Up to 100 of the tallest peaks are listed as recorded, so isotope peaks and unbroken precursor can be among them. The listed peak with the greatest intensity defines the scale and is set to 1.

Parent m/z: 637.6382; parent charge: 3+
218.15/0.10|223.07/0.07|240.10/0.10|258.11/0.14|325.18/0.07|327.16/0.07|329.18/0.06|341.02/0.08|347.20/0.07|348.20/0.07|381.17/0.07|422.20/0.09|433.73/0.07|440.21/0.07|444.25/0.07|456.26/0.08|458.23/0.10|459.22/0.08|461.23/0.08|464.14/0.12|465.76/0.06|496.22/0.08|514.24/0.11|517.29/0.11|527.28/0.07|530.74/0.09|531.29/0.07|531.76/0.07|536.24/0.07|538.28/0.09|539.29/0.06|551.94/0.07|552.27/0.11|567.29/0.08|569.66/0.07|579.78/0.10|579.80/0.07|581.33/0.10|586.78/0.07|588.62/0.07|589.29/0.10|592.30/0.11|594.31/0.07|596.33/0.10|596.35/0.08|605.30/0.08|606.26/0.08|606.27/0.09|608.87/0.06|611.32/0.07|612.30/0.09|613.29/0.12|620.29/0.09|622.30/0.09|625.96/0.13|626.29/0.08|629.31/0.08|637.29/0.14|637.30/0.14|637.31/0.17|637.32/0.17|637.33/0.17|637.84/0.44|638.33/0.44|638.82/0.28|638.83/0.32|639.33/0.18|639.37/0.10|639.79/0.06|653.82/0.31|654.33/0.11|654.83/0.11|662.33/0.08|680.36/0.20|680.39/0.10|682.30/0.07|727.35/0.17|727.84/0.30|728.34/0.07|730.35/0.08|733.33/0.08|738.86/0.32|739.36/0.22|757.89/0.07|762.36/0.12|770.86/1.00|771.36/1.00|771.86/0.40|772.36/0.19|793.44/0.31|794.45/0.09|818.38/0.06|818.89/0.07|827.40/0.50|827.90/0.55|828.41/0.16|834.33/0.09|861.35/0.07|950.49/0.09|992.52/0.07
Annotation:
m/z 218.15: y2 +AK
m/z 347.20: y3 +E
m/z 517.29: y5 +AV
m/z 680.36: y6 +Y
m/z 793.44: y7 +L
m/z 465.76: y8++ +H
m/z 539.29: y9++ +F
m/z 653.82: y11++ +ND
m/z 727.35: y12++ +M[+15.9949]
m/z 770.86: y13++ +S
m/z 514.24: y13+++
m/z 827.40: y14++ +L
m/z 258.11: b2 +EQ
m/z 458.23: b4 +LS
m/z 834.33: b7 +M[+15.9949]ND
m/z 733.33: b12++
m/z 329.18: y3-H2O
m/z 762.36: y13-NH3++
m/z 818.38: y14-H2O++
m/z 818.89: y14-NH3++
m/z 240.10: b2-H2O
m/z 440.21: b4-H2O
m/z 464.14: SM[+15.9949]ND internal
m/z 654.33: y11++ isotope
m/z 654.83: y11++ 2nd isotope
m/z 771.36: y13++ isotope
m/z 771.86: y13++ 2nd isotope
m/z 772.36: y13++ 3rd isotope
m/z 794.45: y7 isotope
m/z 827.90: y14++ isotope
m/z 828.41: y14++ 2nd isotope
Proposed peptide: EQLSM[+15.9949]NDFHLYAVEAK, confident
Chemical formula: C84H127N21O28S; Calculated monoisotopic mass: 1909.8880 Da; Precursor error: +2.5 ppm; Backbone bonds with an ion: 12 of 15; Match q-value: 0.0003; Residues whose order the peaks leave open: E1-Q2, N6-D7, A15-K16

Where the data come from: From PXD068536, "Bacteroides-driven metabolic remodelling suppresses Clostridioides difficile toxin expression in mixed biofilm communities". Organism(s): Phocaeicola dorei CL02T00C15. Experimental condition: strain: CL02T00C15; medium: SAB+ broth. Enzymatic digestion was performed using trypsin. Mass spectrometer used: timsTOF Pro.